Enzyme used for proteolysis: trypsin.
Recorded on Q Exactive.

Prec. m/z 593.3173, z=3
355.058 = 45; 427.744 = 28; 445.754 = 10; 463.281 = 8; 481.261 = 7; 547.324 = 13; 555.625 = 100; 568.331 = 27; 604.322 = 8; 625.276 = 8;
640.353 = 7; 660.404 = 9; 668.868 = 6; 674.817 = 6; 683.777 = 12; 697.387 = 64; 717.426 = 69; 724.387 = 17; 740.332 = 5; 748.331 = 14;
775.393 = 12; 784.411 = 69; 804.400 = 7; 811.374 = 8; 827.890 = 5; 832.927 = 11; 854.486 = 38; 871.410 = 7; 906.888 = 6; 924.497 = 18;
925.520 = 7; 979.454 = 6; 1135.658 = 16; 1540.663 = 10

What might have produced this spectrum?
  LPC[+71.0371]GGGSPLAHGLTTAVR (strong)

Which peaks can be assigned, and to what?
555.63  y17³⁺
784.41  y16²⁺
717.43  y7
697.39  y15²⁺
854.49  y8
427.74  y8²⁺
568.33  y11²⁺
1135.66  y11
547.32  y5
775.39  y16-H2O²⁺
832.93  y17²⁺
660.40  y6
625.28  b7-H2O
640.35  y13²⁺
925.52  y9
668.87  y14²⁺
740.33  b8